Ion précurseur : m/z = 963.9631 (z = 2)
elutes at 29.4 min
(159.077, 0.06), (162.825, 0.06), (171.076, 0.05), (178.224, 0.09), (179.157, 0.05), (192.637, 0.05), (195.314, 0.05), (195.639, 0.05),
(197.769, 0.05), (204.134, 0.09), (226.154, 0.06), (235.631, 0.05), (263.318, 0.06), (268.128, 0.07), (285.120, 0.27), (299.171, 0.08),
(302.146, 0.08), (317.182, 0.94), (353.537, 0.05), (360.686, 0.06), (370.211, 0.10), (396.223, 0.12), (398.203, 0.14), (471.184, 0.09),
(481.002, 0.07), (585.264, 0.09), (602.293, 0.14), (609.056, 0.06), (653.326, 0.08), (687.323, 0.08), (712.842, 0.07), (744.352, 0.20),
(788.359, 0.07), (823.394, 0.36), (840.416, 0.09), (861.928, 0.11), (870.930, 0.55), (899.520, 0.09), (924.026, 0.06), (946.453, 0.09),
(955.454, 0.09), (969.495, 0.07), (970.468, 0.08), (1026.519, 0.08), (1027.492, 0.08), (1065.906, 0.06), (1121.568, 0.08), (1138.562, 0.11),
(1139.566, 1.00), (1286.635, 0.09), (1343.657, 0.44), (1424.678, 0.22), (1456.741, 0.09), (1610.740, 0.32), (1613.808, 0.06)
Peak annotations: 159.077: a2, 171.076: internal P[Oxidation]G, 204.134: y2, 226.154: internal PK, 268.128: internal P[Oxidation]GP, 285.120: internal P[Oxidation]GN, 299.171: y3-H2O, 317.182: y3, 396.223: internal P[Oxidation]GPK, 398.203: internal P[Oxidation]GNI, 471.184: b5, 602.293: internal P[Oxidation]GNIGF, 687.323: y7, 744.352: y8, 788.359: b8, 861.928: y18-H2O++, 870.930: y18++, 955.454: precursor-NH3++, 969.495: y10, 1026.519: y11, 1139.566: y12, 1286.635: y13, 1343.657: y14, 1456.741: y15, 1610.740: b17
Peptide matches:
1) GEP[Oxidation]GNIGFP[Oxidation]GPKGPTGDP[Oxidation]GK (prob. 70%)

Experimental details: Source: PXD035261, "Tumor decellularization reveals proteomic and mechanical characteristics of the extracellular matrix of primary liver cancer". Sample organism: Homo sapiens. Proteolysis was carried out with trypsin. Spectra were recorded on Orbitrap Fusion Lumos using HCD fragmentation.